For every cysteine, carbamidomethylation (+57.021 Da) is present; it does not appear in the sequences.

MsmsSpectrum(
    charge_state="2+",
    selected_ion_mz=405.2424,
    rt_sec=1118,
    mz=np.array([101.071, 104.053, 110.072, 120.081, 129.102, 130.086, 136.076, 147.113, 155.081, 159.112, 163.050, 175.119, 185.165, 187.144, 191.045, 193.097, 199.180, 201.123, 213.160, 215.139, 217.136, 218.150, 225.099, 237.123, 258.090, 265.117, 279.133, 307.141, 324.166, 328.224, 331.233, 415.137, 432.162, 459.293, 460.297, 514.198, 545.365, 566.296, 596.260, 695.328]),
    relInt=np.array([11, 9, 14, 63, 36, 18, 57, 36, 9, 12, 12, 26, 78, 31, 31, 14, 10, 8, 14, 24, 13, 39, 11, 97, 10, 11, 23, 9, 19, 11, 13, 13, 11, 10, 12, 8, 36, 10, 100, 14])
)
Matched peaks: 147.113 -> y1+ +K | 218.150 -> y2+ +A | 331.233 -> y3+ +I | 545.365 -> y5+ +TL | 265.117 -> b2+ +TY | 129.102 -> y1-H2O+ | 130.086 -> y1-NH3+ | 201.123 -> y2-NH3+ | 237.123 -> a2+ | 328.224 -> int(TLI) | 136.076 -> Y immonium
First choice: TYTLIAK
Posterior probability: 95%
Elemental formula: C38H64N8O11
Calculated monoisotopic mass: 808.4695 Da
Matched intensity: 37%
Bond coverage: 4 of 6
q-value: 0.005
Neutral mass: 808.470 Da

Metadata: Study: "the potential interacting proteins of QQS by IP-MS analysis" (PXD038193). Organism(s): Arabidopsis thaliana. Conditions of this sample: material: anthers; time: flower stage 12-15; genotype: wild type; extract: anti-FLAG immunoprecipitation. Peptides were produced with trypsin as the protease. Mass spectrometer: LTQ. Fragmentation method: HCD.